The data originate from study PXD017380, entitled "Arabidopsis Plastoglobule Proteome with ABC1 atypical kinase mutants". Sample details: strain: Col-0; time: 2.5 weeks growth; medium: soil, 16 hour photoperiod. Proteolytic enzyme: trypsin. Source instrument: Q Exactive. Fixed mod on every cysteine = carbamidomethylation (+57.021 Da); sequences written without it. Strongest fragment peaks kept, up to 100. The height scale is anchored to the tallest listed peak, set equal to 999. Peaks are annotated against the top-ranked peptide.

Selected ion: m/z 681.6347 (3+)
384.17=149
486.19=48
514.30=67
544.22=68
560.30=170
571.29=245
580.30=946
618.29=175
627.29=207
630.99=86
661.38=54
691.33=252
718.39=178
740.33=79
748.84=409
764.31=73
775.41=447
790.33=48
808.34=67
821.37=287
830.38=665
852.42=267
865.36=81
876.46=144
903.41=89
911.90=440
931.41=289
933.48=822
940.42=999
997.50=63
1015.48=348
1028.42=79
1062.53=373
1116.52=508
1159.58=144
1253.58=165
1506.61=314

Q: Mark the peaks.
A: 560.30: y5; 852.42: y7; 1015.48: y8; 1116.52: y9; 1253.58: y10; 627.29: y10²⁺; 691.33: y12²⁺; 748.84: y13²⁺; 830.38: y14²⁺; 911.90: y15²⁺; 940.42: y16²⁺; 1028.42: b9; 618.29: y10-H2O²⁺; 740.33: y13-NH3²⁺; 821.37: y14-H2O²⁺; 931.41: y16-H2O²⁺

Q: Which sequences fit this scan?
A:
- YGYYDGAHTYYEGEVQK [99%]

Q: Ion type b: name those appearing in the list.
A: b9.

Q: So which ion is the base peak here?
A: m/z 940.42 is labelled y16²⁺, which refers to the last 16 residues (GYYDGAHTYYEGEVQK), charge 2+.

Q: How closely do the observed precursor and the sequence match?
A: By calculation the m/z is 681.6304, which means an error of +6.3 ppm.

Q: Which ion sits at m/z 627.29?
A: m/z 627.29: y10²⁺, the last 10 residues (HTYYEGEVQK), charge 2+.